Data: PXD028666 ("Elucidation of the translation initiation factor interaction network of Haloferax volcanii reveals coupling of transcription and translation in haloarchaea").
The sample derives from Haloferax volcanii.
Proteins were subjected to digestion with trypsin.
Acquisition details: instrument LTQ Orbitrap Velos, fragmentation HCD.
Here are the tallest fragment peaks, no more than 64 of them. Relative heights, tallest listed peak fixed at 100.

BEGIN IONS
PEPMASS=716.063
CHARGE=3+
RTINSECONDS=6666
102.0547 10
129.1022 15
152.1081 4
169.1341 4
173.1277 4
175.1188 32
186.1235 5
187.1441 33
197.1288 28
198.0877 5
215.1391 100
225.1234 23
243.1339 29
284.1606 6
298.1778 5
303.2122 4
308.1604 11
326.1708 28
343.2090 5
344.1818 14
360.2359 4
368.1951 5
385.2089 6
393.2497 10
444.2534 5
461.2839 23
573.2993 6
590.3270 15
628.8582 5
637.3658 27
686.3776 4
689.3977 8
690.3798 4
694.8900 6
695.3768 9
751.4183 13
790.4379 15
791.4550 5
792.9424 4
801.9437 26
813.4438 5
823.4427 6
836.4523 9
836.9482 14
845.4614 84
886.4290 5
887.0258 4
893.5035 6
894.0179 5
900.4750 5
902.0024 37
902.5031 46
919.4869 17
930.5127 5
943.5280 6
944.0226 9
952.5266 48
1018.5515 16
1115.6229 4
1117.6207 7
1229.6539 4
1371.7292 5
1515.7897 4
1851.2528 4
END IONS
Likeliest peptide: ELTLSTIDRVVETVETGKR 99%
Share of listed intensity explained: 76% | Bonds covered: 16 of 18 | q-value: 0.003 | Neutral mass: 2145.167 Da | Stretches of unproven order: E1-L2, I7-D8
Explained peaks: 175.1188 (y(1)) | 303.2122 (y(2)) | 152.1081 (y(2)++) | 360.2359 (y(3)) | 461.2839 (y(4)) | 590.3270 (y(5)) | 689.3977 (y(6)) | 790.4379 (y(7)) | 919.4869 (y(8)) | 1018.5515 (y(9)) | 1117.6207 (y(10)) | 637.3658 (y(11)++) | 751.4183 (y(13)++) | 801.9437 (y(14)++) | 845.4614 (y(15)++) | 902.0024 (y(16)++) | 952.5266 (y(17)++) | 243.1339 (b(2)) | 344.1818 (b(3)) | 343.2090 (y(3)-NH3) | 444.2534 (y(4)-NH3) | 573.2993 (y(5)-NH3) | 628.8582 (y(11)-NH3++) | 1371.7292 (y(12)-NH3) | 792.9424 (y(14)-H2O++) | 836.4523 (y(15)-H2O++) | 836.9482 (y(15)-NH3++) | 943.5280 (y(17)-H2O++) | 944.0226 (y(17)-NH3++) | 225.1234 (b(2)-H2O) | 326.1708 (b(3)-H2O) | 102.0547 (a(1)) | 215.1391 (a(2)) | 186.1235 (int GK) | 902.5031 (y(16)++ isotope)